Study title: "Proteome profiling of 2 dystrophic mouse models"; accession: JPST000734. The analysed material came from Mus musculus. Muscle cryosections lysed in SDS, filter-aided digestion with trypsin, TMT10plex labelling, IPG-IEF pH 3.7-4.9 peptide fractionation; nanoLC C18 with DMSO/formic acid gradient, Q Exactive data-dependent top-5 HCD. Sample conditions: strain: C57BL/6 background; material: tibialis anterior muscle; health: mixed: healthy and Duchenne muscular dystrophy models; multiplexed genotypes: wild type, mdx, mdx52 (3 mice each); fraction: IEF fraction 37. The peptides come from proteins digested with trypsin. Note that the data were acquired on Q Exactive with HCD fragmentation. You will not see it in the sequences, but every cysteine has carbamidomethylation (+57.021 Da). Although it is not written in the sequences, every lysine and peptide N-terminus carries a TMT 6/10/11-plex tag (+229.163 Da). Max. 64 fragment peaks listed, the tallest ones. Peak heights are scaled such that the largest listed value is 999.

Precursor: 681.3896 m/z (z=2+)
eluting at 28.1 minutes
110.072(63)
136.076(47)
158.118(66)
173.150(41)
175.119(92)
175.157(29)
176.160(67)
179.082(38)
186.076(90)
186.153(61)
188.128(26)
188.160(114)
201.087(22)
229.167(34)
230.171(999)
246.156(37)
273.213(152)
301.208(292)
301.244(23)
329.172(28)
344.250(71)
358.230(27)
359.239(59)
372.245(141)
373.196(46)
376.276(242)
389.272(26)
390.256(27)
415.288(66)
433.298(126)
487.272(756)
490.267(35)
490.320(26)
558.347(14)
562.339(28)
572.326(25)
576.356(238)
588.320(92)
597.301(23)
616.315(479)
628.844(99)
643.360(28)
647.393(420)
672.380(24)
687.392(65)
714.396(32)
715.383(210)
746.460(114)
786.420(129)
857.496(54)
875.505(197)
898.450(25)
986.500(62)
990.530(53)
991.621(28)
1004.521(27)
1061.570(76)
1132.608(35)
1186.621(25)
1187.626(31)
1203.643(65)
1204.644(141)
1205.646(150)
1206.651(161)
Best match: AADEVAE(+14.02)GK - 90%
Mods: methylation on E7
Chemical formula: C53[13C]8H102N12[15N]2O20
Precursor error: +3.1 ppm
Cleavages seen: 8 of 8
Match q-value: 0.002
Protein: Fumarate hydratase, mitochondrial (Fh, P97807)
Protein positions: 120-128
Protein's organism: Mus musculus
Marked peaks: y1 (376.276), y2 (433.298), y3 (576.356), y4 (647.393), y5 (746.460), y6 (875.505), y7 (990.530), y8 (1061.570), b1 (301.208), b2 (372.245), b3 (487.272), b4 (616.315), b5 (715.383), b6 (786.420), b8 (986.500), y2-H2O (415.288), y3-H2O (558.347), y6-H2O (857.496), a1 (273.213), a2 (344.250), a4 (588.320), a5 (687.392), parent-H2O++ (672.380), int. E(+14.02)G (201.087), whole tag (230.171)